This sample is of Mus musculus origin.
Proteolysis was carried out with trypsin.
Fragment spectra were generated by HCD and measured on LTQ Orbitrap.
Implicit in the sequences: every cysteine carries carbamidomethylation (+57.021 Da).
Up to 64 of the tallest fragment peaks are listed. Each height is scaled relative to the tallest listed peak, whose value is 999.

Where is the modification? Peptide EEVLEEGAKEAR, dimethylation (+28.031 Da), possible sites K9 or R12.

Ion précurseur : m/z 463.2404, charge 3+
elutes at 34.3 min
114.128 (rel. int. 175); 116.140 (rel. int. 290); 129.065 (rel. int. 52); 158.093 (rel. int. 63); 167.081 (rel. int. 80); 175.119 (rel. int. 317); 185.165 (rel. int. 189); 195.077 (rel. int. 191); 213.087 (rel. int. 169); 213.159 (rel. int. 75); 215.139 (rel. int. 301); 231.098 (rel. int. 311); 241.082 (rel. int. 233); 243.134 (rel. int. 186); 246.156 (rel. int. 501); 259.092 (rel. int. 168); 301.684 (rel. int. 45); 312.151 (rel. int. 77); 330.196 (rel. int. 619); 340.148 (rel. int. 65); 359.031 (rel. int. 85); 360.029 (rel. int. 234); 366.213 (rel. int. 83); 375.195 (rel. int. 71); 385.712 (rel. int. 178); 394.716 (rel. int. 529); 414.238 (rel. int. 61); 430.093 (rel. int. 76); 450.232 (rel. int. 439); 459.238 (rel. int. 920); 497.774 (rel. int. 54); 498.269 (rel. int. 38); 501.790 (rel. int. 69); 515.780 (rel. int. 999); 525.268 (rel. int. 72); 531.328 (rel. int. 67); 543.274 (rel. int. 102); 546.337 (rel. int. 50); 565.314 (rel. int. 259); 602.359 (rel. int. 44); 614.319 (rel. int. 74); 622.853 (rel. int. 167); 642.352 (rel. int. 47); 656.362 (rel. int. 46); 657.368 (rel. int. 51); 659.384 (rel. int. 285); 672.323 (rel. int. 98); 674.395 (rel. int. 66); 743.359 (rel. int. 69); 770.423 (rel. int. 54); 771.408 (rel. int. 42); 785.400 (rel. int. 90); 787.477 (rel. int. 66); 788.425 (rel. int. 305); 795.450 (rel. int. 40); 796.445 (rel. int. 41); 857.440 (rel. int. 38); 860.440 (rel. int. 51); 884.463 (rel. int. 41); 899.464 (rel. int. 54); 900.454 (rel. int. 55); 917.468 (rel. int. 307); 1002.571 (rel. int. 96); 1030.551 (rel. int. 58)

So it is K9: EEVLEEGAK[+28.0313]EAR. K9 accounts for y1 at 175.119, y2 at 246.156 and y3 at 375.195, which R12 cannot do.

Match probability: 90%
Ion assignments: 515.78 y9++, 459.24 y8++, 330.20 y6++, 394.72 y7++, 246.16 y2, 450.23 y8-H2O++, 175.12 y1, 231.10 a2, 917.47 y8, 788.43 y7, 215.14 internal LE-CO, 659.38 y6, 565.31 y10++, 241.08 b2-H2O, 185.17 internal VL-CO, 243.13 internal LE, 385.71 y7-H2O++, 259.09 b2, 213.16 internal VL, 375.20 y3, 531.33 y4, 340.15 b3-H2O, 158.09 y1-NH3, 1030.55 y9, 770.42 y7-H2O, 899.46 y8-H2O, 129.07 internal GA, 642.35 y6-NH3, 301.68 y5++, 602.36 y5